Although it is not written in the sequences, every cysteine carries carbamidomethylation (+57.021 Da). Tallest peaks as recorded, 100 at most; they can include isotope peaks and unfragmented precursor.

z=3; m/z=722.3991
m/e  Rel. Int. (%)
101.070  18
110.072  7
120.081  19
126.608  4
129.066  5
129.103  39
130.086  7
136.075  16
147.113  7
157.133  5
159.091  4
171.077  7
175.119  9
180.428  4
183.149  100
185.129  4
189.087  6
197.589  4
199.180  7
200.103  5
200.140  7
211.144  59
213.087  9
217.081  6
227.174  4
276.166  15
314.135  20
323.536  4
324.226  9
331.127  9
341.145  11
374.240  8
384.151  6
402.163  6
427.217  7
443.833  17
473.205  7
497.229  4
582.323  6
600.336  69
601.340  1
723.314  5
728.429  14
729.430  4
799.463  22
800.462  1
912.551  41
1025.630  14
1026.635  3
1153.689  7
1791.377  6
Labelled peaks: y1 +K at 147.113; y3 +NL at 374.240; y5 +PE at 600.336; y6 +K at 728.429; y7 +A at 799.463; y8 +L at 912.551; y9 +I at 1025.630; y10 +Q at 1153.689; b2 +TD at 217.081; b3 +P at 314.135; b4 +I at 427.217; y1-H2O at 129.103; y1-NH3 at 130.086; y5-H2O at 582.323; a2 at 189.087; internal PII at 324.226; internal AGSD at 331.127; internal PEN at 341.145; imm Q at 101.070; y5 iso1 at 601.340; y6 iso1 at 729.430; y7 iso1 at 800.462; y9 iso1 at 1026.635
Possible identities:
- TDPIIAGSDAAQILAKPENLK	secure
Molecular formula: C95H161N25O32; Calculated mass: 2164.1739 Da; Backbone bonds with an ion: 11 of 20; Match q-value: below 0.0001; Protein match: OmpA family protein (FUT82_08765, A0A0B7GWQ9); Residues: 247-267; Neutral mass: 2164.175 Da

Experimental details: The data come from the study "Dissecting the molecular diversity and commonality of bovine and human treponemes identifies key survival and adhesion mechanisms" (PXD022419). The sample: material: cell pellet. The sample was digested using trypsin. Instrument used: Q Exactive.